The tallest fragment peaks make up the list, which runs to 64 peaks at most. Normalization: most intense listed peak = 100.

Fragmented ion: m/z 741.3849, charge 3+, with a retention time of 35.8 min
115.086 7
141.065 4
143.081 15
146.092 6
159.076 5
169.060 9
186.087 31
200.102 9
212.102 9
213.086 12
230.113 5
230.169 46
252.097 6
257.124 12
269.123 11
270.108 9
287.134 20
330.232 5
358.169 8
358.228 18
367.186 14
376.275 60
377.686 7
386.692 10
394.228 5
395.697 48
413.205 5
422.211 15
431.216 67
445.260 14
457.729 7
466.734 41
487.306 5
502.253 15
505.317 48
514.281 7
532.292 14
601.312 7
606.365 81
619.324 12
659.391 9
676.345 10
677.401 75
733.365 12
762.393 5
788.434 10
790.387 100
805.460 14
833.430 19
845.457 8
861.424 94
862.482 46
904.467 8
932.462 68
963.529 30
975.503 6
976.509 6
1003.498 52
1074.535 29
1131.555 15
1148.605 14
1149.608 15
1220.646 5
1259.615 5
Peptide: [TMT6plex]-QSSSGGGAAAAGQTGQATEK[TMT6plex]
Confidence in the match: 99%
Next best: none
Modifications: a TMT 6/10/11-plex tag on the N-terminus and a TMT 6/10/11-plex tag on K20; Monoisotopic mass: 2221.1340 Da; Bond coverage: 19 of 19; Protein's organism: Drosophila melanogaster; Residues whose order the peaks leave open: none
Labelled peaks: 115.086 = internal AA-CO | 141.065 = internal TG-H2O | 143.081 = internal AA | 159.076 = internal TG | 186.087 = internal GQ | 200.102 = internal QA | 212.102 = internal QT-H2O | 230.113 = internal QT | 230.169 = intact tag | 257.124 = internal AGQ | 269.123 = internal GQT-H2O | 287.134 = internal GQT | 330.232 = a1+ | 358.169 = internal AGQT | 358.228 = b1+ | 376.275 = y1+ | 394.228 = y5-H2O++ | 445.260 = b2+ | 487.306 = y2-H2O+ | 505.317 = y2+ | 514.281 = b3-H2O+ | 532.292 = b3+ | 601.312 = b4-H2O+ | 606.365 = y3+ | 619.324 = b4+ | 659.391 = y4-H2O+ | 676.345 = b5+ | 677.401 = y4+ | 733.365 = b6+ | 762.393 = a7+ | 788.434 = y5-NH3+ | 790.387 = b7+ | 805.460 = y5+ | 833.430 = a8+ | 845.457 = y6-NH3+ | 861.424 = b8+ | 862.482 = y6+ | 904.467 = a9+ | 932.462 = b9+ | 963.529 = y7+ | 975.503 = a10+ | 976.509 = a10+ isotope | 1003.498 = b10+ | 1074.535 = b11+ | 1131.555 = b12+ | 1148.605 = y9+ | 1149.608 = y9+ isotope | 1259.615 = b13+

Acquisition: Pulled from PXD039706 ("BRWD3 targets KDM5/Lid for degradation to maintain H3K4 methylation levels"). Source organism: Drosophila melanogaster. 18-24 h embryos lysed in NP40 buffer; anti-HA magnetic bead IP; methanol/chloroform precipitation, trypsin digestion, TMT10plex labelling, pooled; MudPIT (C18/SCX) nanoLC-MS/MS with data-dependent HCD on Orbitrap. Conditions of this sample: material: embryos; time: 18-24 h after egg laying; extract: anti-HA immunoprecipitation; mixed conditions: BRWD3-HA IP and Oregon-R control IP, 3 replicates each. The sample was digested using trypsin. Mass spectrometer Orbitrap Fusion, fragmentation HCD.